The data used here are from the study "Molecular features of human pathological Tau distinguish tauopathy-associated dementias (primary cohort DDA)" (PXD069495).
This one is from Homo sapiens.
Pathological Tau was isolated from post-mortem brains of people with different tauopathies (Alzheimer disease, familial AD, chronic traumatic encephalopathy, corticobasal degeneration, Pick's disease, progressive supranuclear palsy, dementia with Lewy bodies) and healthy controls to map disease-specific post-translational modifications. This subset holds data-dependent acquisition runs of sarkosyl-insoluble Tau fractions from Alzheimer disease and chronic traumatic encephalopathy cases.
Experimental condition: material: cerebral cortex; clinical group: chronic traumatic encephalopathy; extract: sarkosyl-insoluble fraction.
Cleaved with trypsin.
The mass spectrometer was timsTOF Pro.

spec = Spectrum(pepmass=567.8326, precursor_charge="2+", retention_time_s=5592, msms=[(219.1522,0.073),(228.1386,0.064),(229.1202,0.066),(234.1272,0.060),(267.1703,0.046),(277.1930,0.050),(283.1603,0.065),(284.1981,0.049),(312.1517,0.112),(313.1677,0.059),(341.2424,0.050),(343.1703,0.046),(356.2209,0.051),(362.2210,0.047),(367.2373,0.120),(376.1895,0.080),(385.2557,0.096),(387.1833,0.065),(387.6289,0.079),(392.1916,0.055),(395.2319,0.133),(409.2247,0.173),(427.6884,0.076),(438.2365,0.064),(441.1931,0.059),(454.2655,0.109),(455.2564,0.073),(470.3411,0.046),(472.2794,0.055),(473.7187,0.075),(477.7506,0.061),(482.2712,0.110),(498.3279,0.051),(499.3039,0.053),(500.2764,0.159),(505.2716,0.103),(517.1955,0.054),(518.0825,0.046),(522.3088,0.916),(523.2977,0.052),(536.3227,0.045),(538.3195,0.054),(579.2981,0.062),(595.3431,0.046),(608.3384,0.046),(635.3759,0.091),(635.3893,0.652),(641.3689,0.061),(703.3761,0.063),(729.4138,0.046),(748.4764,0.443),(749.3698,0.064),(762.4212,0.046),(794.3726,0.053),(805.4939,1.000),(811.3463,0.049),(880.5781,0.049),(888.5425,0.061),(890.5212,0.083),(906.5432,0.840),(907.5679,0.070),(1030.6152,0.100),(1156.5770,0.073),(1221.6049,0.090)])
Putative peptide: DLTGLLLFSR
Conf.: 0.99
Modified residues: none
Calculated monoisotopic mass: 1133.6445 Da
Error: +5.4 ppm
Intensity explained: 61%
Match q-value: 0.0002
Organism: Homo sapiens
Observed mass: 1133.651 Da
Cleavage: one end was not made by the enzyme
Peak identities:
229.1202  b2
284.1981  internal GLL
312.1517  b3-H2O
387.1833  b4
392.1916  y3-NH3
409.2247  y3
472.2794  a5
482.2712  b5-H2O
500.2764  b5
505.2716  y4-NH3
522.3088  y4
595.3431  b6-H2O
635.3893  y5
748.4764  y6
805.4939  y7
888.5425  y8-H2O
906.5432  y8